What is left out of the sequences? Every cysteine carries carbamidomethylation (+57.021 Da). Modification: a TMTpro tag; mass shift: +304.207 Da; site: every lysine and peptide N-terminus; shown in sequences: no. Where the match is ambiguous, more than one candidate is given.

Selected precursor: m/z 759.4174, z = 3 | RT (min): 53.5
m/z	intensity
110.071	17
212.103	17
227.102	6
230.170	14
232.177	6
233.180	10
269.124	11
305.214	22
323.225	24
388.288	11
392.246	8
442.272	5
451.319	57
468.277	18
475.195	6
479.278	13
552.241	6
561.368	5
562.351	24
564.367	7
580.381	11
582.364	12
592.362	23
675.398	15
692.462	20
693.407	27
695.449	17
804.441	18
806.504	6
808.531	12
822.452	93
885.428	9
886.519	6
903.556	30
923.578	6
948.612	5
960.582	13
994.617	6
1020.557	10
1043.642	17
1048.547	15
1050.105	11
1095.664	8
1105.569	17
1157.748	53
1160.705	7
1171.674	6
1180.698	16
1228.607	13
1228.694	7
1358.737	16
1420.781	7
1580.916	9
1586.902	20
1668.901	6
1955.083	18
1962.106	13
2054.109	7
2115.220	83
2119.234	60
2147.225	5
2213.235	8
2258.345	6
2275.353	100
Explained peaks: GPN internal at 269.12 | tag ion at 305.21 | b1 at 392.25 | y1 at 451.32 | b2 at 479.28 | PEGPNG internal at 552.24 | y2-H2O at 561.37 | y2-NH3 at 562.35 | a3 at 564.37 | b3 at 592.36 | b4-H2O at 675.40 | y3 at 692.46 | b4 at 693.41 | b5-H2O at 804.44 | y4 at 806.50 | b5 at 822.45 | y5 at 903.56 | y6 at 960.58 | a7 at 1020.56 | b7 at 1048.55 | b8 at 1105.57 | y8 at 1171.67 | y9 at 1228.69
Call: SSITEPEGPNGPNIQK - 99%
Modified residues: only the fixed ones
Formula: C86[13C]14H164N22[15N]4O33
Cleavages seen: 12 of 15
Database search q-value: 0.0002
Protein: Tumor protein p53 binding protein, 2 (Tp53bp2, A0A8I6AMB5)
Residues: 738-753
Residues whose order the peaks leave open: P6-E7, P9-N10, I14-Q15

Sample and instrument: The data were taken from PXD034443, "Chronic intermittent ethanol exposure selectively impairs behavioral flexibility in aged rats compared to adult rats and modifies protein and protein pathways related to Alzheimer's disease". Sample organism: Rattus norvegicus. Experimental condition: material: hippocampus; time: aged (70 weeks old at start); tmt mix: ethanol gavage and water gavage rats; fraction: 21. The proteins had been digested by trypsin. Recorded on Q Exactive HF.